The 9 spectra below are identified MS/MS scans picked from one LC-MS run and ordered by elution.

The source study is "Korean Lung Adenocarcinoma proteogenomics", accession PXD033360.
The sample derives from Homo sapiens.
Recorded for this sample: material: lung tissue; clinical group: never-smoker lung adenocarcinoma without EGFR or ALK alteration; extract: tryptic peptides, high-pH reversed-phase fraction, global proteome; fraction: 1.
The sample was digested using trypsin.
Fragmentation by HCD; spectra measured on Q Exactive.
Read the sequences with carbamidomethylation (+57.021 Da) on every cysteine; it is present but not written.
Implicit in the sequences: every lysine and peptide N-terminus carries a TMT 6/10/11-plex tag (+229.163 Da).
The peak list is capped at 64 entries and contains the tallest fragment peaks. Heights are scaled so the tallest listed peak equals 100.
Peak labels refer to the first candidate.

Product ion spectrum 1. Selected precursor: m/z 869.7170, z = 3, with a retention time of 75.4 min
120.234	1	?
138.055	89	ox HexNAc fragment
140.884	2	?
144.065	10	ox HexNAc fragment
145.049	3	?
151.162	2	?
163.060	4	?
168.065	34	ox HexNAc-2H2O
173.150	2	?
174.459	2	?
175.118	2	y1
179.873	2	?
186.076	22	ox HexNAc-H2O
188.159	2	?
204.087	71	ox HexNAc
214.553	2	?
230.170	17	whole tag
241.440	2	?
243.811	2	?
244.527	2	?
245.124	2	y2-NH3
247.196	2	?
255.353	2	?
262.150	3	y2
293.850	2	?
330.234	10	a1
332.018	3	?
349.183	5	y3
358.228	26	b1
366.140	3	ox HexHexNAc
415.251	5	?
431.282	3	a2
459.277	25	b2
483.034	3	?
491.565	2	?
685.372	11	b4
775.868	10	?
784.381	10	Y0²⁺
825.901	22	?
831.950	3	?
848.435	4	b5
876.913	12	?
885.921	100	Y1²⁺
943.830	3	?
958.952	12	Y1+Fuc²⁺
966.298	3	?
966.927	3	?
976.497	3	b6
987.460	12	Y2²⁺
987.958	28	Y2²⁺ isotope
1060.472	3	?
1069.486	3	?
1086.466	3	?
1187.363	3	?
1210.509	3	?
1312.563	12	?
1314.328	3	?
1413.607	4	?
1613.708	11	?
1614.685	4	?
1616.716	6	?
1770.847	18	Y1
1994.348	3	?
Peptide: QTPEYQN[+1038.3751]ESSR with an M+1 precursor [90%]

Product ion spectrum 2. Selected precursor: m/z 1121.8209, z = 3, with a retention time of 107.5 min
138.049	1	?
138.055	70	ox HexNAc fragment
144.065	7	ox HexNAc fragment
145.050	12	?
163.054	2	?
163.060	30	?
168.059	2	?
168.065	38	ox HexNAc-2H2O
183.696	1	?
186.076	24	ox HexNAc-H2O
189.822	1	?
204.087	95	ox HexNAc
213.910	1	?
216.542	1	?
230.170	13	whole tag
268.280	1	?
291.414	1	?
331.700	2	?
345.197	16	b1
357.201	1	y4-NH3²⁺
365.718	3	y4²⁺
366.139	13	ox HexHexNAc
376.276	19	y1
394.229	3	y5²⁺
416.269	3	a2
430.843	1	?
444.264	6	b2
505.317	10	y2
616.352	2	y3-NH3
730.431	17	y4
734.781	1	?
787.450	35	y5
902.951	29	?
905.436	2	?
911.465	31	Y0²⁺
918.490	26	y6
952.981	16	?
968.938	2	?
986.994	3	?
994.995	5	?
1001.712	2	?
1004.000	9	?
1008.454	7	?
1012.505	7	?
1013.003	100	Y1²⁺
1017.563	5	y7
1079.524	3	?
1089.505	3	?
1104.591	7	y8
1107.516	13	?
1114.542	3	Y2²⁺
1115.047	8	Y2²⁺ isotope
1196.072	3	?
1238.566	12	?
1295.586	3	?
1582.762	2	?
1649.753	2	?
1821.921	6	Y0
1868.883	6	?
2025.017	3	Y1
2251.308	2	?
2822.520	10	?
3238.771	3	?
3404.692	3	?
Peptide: DVN[+1540.5285]CSVMGPQEK with an M+1 precursor [90%]

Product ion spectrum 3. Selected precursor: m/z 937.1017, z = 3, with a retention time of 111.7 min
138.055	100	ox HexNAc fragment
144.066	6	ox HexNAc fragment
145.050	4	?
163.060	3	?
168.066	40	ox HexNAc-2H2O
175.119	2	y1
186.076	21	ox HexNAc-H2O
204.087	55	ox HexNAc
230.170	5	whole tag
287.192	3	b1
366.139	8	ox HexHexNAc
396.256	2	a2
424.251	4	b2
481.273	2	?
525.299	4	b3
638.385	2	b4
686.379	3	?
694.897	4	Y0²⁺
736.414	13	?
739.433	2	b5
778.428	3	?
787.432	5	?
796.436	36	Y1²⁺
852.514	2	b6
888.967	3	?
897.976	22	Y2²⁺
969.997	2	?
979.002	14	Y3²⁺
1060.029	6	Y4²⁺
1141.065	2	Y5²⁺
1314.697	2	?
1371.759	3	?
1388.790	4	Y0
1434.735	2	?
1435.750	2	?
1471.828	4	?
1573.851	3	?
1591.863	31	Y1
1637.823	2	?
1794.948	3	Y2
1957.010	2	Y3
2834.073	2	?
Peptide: GHTLTLN[+1419.5022]FTR with an M+1 precursor [90%]

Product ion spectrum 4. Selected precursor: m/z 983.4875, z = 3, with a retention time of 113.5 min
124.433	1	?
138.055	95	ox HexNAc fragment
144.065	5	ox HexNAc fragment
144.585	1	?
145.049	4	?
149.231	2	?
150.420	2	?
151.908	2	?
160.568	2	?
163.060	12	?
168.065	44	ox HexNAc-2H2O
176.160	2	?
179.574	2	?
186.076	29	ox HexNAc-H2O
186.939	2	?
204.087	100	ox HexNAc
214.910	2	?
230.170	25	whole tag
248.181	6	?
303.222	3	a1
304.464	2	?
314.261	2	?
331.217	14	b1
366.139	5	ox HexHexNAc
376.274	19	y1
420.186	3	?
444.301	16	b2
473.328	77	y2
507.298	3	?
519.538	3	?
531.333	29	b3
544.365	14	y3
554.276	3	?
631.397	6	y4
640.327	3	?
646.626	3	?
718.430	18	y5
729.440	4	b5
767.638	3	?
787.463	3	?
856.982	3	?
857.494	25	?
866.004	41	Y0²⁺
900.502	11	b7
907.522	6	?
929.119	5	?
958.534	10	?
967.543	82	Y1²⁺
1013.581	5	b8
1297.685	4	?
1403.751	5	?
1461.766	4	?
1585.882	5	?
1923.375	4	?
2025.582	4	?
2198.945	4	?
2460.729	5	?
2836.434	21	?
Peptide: TLSPTGN[+1216.4229]ISSAPK with an M+1 precursor [90%]

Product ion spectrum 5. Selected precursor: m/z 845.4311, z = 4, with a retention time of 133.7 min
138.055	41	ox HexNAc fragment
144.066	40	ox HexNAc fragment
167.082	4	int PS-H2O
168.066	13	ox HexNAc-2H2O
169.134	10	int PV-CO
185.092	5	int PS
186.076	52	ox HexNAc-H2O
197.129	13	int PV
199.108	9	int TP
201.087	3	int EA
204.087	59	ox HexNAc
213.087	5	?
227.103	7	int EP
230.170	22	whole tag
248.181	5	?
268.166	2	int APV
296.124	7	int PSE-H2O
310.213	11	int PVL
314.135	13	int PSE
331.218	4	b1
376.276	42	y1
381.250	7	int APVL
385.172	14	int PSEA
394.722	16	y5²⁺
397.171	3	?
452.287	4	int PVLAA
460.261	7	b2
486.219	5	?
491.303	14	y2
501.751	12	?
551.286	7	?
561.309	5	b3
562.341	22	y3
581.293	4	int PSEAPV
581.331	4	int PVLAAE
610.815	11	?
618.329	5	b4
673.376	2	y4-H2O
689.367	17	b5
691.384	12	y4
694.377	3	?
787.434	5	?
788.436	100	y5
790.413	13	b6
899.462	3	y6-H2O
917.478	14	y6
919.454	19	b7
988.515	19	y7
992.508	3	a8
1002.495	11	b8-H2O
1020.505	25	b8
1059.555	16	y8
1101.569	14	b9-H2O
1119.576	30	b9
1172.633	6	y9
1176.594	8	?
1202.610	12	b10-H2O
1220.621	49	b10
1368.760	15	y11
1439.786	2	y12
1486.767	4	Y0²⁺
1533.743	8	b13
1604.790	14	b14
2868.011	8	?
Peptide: TETGATETVTPSEAPVLAAEPEADK and O-linked sugar of composition HexNAc2 (+406.159 Da), position not fixed by the fragments [90%]

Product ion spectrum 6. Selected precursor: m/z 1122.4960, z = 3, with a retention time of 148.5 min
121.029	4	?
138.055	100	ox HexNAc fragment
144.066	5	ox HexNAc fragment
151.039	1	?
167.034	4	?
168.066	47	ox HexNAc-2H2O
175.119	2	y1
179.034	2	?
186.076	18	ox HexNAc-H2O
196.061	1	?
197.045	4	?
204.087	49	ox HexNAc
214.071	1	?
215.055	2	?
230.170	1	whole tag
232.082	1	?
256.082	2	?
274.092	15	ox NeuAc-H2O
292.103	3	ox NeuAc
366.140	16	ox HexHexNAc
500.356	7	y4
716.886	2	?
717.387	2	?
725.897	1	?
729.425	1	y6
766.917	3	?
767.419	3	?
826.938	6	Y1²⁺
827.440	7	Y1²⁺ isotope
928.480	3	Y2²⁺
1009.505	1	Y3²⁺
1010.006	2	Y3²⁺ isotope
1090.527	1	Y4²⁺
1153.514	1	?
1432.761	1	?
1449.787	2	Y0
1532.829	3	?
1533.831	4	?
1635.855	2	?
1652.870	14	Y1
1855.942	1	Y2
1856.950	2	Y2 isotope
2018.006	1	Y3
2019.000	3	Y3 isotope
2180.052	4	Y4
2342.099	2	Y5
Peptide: N[+1913.6770]FTENDLLVR with an M+2 precursor [90%]

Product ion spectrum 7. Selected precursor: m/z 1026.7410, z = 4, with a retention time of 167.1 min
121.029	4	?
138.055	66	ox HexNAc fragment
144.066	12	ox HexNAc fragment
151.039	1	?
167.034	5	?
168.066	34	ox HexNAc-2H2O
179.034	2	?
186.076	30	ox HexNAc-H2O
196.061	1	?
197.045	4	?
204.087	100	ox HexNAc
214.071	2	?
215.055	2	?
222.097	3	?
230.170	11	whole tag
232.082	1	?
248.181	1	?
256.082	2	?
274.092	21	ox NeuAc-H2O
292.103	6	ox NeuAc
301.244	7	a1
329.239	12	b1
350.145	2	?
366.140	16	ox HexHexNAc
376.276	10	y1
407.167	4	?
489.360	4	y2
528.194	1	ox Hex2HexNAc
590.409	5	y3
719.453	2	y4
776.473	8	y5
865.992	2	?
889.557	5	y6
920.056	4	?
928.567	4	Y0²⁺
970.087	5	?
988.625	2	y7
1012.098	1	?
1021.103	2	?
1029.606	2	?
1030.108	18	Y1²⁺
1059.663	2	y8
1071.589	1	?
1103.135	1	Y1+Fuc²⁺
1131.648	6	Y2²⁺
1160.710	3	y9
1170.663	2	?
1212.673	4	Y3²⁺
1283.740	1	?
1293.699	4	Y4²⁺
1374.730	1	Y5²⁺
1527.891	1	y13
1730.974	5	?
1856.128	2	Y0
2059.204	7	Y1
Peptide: VPGNVTAVLGETLK with an N-glycan of about 2247 Da, composition not settled, taking the precursor as the M+1 isotope peak [90%]

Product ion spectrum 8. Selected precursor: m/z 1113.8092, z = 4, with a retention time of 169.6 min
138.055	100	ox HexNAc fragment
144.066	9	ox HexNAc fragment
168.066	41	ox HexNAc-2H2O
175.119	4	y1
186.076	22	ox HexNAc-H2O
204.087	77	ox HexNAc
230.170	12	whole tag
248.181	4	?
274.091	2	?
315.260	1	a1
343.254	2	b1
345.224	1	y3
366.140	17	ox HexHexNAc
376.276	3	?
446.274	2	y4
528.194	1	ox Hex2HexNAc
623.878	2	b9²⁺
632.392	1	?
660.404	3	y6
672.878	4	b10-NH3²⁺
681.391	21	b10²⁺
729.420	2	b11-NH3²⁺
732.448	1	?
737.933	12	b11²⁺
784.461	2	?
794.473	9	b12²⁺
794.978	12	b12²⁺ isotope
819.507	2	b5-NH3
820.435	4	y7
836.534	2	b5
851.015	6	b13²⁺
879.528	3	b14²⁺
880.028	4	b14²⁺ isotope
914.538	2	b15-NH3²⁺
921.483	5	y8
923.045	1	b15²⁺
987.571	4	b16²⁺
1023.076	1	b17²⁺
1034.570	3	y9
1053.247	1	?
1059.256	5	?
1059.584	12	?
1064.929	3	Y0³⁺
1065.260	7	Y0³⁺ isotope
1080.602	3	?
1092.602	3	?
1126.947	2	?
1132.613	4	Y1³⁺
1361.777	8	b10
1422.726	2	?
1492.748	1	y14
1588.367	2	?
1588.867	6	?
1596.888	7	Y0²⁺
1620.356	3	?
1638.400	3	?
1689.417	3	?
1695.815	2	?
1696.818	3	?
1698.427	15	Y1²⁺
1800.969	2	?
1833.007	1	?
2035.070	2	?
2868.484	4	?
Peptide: LSLHRPALEDLLLGSEAN[+1257.4494]LTCTLTGLR with an M+2 precursor [90%]

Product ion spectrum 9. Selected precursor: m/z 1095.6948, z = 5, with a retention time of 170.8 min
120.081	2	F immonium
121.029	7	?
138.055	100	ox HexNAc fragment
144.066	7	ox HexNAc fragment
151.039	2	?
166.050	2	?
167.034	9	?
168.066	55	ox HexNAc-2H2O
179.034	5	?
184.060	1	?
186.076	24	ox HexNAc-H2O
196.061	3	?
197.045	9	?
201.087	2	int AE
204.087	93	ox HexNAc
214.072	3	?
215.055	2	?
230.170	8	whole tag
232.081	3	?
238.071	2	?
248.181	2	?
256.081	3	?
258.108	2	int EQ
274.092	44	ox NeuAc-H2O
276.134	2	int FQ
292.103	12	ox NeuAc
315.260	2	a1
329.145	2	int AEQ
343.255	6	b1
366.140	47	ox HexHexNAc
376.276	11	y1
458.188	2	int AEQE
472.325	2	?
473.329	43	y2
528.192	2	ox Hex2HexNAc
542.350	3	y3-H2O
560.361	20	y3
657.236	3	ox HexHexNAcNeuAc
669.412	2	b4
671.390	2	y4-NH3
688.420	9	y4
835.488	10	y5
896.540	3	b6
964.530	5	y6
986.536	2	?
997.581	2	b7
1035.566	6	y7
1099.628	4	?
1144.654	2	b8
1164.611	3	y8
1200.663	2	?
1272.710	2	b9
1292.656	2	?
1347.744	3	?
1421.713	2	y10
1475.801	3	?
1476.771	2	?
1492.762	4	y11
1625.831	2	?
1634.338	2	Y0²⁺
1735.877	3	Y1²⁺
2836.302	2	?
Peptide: LPTQN[+2204.7724]ITFQTESSVAEQEAEFQSPK with an M+2 precursor [90%]